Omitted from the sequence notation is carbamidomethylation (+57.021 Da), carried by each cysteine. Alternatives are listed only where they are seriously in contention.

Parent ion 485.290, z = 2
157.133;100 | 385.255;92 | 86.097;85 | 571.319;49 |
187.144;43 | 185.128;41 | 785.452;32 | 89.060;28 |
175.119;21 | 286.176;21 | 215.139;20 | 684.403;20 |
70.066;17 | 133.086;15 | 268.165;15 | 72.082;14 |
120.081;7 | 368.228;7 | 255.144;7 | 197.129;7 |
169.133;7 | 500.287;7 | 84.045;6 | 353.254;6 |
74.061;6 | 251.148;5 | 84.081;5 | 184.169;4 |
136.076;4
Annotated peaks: 157.133 a2 | 385.255 y3 | 86.097 imm(L/I) | 571.319 y5 | 187.144 int. LT-CO | 185.128 b2 | 785.452 y7 | 175.119 y1 | 286.176 b3 | 215.139 int. LT | 684.403 y6 | 70.066 imm(P) | 268.165 b3-H2O | 368.228 y3-NH3 | 197.129 int. LT-H2O | 500.287 y4 | 74.061 imm(T)
Sequence: ALTLADPIR
Est. probability: 99%
Mods: none; Matched intensity: 84%; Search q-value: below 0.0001; Neutral mass: 968.565 Da; Residues the ladder does not order: A1-L2, P7-I8

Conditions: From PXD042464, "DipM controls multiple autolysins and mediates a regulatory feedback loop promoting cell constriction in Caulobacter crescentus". Species of origin: Caulobacter vibrioides. Recorded for this sample: strain: NA1000 derivative; material: cells; extract: anti-FLAG co-immunoprecipitation after formaldehyde crosslinking. Protein cleavage by trypsin. Instrument: Q Exactive Plus, HCD.